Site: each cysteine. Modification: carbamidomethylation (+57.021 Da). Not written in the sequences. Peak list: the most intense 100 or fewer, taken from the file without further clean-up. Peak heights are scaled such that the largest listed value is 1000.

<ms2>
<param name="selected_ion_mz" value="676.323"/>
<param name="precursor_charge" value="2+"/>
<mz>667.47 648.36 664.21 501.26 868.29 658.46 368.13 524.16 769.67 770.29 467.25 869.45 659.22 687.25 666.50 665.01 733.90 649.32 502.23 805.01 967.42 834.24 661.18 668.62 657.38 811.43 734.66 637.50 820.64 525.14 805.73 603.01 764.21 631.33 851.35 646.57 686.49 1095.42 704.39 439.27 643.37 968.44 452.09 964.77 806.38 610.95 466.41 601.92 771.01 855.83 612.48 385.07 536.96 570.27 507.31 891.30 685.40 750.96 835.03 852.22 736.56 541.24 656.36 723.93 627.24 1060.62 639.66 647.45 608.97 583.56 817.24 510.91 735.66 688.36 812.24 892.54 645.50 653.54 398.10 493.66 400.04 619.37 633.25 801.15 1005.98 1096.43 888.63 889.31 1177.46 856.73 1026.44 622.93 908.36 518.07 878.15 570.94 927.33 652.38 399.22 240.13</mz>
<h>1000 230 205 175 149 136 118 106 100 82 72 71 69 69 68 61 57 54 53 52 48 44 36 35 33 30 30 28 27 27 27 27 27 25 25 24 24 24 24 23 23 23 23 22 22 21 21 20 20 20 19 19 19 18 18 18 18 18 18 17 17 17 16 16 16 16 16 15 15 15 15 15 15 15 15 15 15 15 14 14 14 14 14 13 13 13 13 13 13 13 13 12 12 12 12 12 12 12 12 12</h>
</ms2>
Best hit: QQQVGYFPNDR
Assignment confidence: 99%
Competing matches: none
PTMs: none
Formula: C59H86N18O19
Share of listed intensity explained: 54%
Bonds covered: 6 of 10
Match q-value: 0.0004
Protein's organism: Ceratopteris richardii
Neutral mass: 1350.631 Da
Order not fixed by the main ion series: P8-R11
Fragment annotation: 368.13 (b3-NH3); 466.41 (b4-H2O); 467.25 (b4-NH3); 501.26 (y4); 502.23 (y4 isotope); 524.16 (b5-NH3); 525.14 (b5-NH3 isotope); 631.33 (y5-NH3); 648.36 (y5); 649.32 (y5 isotope); 667.47 (prec-H2O^2+); 687.25 (b6-NH3); 688.36 (b6-NH3 isotope); 704.39 (b6); 811.43 (y6); 812.24 (y6 isotope); 834.24 (b7-NH3); 868.29 (y7); 869.45 (y7 isotope); 967.42 (y8); 968.44 (y8 isotope); 1095.42 (y9); 1096.43 (y9 isotope)

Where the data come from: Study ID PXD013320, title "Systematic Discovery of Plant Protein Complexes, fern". Sample from Ceratopteris richardii. Experimental condition: run type: fraction series; material: frond extract; extract: native extract, size exclusion chromatography. Enzyme: trypsin. Spectrometer: Orbitrap Fusion. Expect fragment mass errors of up to 0.5 m/z.